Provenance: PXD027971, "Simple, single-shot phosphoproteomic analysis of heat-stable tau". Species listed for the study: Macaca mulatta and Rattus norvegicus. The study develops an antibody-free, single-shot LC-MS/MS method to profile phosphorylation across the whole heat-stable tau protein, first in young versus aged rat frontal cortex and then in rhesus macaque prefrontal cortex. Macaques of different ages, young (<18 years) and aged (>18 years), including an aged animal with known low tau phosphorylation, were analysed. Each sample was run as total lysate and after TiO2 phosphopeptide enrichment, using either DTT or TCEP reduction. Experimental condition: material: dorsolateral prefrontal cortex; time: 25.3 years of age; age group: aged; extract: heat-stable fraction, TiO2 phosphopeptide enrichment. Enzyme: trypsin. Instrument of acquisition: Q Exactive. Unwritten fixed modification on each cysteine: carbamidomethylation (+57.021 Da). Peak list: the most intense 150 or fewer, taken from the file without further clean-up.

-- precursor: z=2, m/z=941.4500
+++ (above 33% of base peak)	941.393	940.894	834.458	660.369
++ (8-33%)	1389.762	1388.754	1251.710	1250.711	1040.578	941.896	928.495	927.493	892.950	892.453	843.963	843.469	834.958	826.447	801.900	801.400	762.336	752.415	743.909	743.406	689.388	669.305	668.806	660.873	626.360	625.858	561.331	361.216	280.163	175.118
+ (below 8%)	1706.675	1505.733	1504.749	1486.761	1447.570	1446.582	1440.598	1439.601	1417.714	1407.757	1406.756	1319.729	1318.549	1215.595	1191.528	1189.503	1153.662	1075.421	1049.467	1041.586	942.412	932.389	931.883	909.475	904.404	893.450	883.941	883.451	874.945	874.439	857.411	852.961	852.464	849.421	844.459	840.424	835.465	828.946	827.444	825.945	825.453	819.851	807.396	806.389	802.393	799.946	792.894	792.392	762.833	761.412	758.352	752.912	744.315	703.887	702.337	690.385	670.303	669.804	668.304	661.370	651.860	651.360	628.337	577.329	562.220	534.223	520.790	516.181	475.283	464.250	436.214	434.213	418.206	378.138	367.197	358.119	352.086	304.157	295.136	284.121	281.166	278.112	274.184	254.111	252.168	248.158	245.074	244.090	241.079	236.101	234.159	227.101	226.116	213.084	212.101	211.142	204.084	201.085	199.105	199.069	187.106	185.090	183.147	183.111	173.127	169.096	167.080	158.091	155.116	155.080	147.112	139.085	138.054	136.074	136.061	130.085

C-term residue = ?
Residue: arginine (R).

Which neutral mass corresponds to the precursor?
First m/z − 1.00728, then × 2: 1880.885 Da.

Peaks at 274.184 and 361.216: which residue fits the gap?
A residue mass of 87.032, that of serine (S), matches the observed gap of 87.032.

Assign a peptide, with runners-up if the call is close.
S[Phospho]LPSS[Phospho]PLLTHQSISVR - 99%

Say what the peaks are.
158.09 is y1-NH3 | 167.08 is PS-H2O internal | 169.10 is SV-H2O internal | 175.12 is y1 | 183.11 is b2-H3PO4 | 183.15 is LP-CO internal | 185.09 is PS internal | 187.11 is SV internal | 211.14 is LP internal | 274.18 is y2 | 280.16 is b3-H3PO4 | 281.17 is b3-H3PO4 13C | 352.09 is PSS[Phospho] internal | 361.22 is y3 | 367.20 is b4-H3PO4 | 378.14 is b3 | 464.25 is y8^2+ | 520.79 is y9^2+ | 561.33 is y5 | 562.22 is PSS[Phospho]PL internal | 577.33 is y10^2+ | 625.86 is y11^2+ | 626.36 is y11^2+ 13C | 660.37 is y12-H3PO4^2+ | 660.87 is y12-H3PO4^2+ 13C | 661.37 is y12-H3PO4^2+ 13C2 | 689.39 is y6 | 690.39 is PLLTHQ internal | 703.89 is y13-H3PO4^2+ | 752.42 is y14-H3PO4^2+ | 752.91 is y14-H3PO4^2+ 13C | 792.39 is y14-H2O^2+ | 792.89 is y14-H2O^2+ 13C | 801.40 is y14^2+ | 801.90 is y14^2+ 13C | 826.45 is y7 | 827.44 is y7 13C | 849.42 is y15-NH3^2+ | 857.41 is b8-H3PO4 | 892.45 is p-H3PO4^2+ | 892.95 is p-H3PO4^2+ 13C | 893.45 is p-H3PO4^2+ 13C2 | 909.48 is y8-H2O | 927.49 is y8 | 928.50 is y8 13C | 1040.58 is y9 | 1041.59 is y9 13C | 1153.66 is y10 | 1250.71 is y11 | 1251.71 is y11 13C | 1319.73 is y12-H3PO4 | 1406.76 is y13-H3PO4 | 1407.76 is y13-H3PO4 13C | 1417.71 is y12 | 1504.75 is y13

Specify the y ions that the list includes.
y1, y2, y3, y5, y6, y7, y8, y9, y10, y11, y12, y13 and y14.